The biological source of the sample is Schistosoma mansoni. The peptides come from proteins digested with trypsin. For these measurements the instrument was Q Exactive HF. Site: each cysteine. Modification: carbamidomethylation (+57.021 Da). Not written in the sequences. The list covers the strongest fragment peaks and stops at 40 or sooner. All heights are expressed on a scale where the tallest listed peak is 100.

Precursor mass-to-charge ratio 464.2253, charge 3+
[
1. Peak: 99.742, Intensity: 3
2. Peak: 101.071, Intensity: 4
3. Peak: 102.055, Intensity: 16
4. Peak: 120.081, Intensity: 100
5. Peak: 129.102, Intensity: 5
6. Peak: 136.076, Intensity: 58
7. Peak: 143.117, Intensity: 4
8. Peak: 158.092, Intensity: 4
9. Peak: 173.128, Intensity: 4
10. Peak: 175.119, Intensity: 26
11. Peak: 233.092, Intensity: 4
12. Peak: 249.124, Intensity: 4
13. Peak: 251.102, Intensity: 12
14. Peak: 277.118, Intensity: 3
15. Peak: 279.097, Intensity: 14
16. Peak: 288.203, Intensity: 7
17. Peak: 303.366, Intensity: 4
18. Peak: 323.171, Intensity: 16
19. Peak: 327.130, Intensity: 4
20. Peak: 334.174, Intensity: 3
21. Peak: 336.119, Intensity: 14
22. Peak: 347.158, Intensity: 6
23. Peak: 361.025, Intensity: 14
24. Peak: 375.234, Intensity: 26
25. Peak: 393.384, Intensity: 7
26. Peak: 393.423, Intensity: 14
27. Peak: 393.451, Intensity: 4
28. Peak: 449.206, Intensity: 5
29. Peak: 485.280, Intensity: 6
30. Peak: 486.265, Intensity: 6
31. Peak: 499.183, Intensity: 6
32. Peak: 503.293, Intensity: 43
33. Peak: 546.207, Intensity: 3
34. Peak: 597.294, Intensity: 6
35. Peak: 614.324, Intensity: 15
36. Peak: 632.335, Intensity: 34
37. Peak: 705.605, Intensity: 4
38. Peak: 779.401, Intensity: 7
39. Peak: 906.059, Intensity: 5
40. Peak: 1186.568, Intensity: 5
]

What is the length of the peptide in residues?
It contains 11 residues.

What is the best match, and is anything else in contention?
  YDYGIFEQSIR: confident

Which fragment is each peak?
101.071: Q immonium
102.055: E immonium
120.081: F immonium
136.076: Y immonium
158.092: y1-NH3
175.119: y1
249.124: internal-FE-CO
251.102: a2
277.118: internal-FE
279.097: b2
288.203: y2
334.174: internal-YGI
336.119: internal-DYG
375.234: y3
449.206: internal-DYGI
485.280: y4-H2O
486.265: y4-NH3
499.183: b4
503.293: y4
614.324: y5-H2O
632.335: y5
779.401: y6

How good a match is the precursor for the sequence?
Calculation gives m/z 464.2261, hence an error of -1.7 ppm.

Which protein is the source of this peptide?
Alpha-1,4 glucan phosphorylase (A0A3Q0KNL7), residues 159 to 169.

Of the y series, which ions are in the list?
y1, y2, y3, y4, y5 and y6.

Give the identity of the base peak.
The identity of the m/z 120.081 peak is F immonium: the immonium ion of phenylalanine.